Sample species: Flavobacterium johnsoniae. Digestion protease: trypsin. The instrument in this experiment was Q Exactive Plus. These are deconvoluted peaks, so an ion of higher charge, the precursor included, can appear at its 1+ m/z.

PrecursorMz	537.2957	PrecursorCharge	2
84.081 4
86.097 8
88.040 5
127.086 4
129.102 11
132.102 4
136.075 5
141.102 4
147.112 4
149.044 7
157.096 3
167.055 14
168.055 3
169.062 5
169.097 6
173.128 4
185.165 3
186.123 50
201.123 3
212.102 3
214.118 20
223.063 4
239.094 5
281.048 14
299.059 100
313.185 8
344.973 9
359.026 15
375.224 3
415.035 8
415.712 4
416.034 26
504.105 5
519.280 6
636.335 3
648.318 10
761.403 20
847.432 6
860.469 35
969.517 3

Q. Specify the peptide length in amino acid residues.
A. It contains 10 residues.

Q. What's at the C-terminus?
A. Lysine, K.

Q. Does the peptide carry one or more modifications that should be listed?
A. Negative.

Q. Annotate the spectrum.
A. 147.112 y1 +K; 375.224 y3 +VE; 519.280 y5 +GS; 648.318 y6 +E; 761.403 y7 +L; 860.469 y8 +V; 214.118 b2 +NV; 313.185 b3 +V; 129.102 y1-H2O; 186.123 a2; 84.081 Imm-K-NH3; 86.097 Imm-L/I

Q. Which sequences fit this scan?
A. NVVLEGSVEK
Reliability: very high

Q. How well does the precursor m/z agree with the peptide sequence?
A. Theory gives m/z 537.2955; the error is then +0.4 ppm.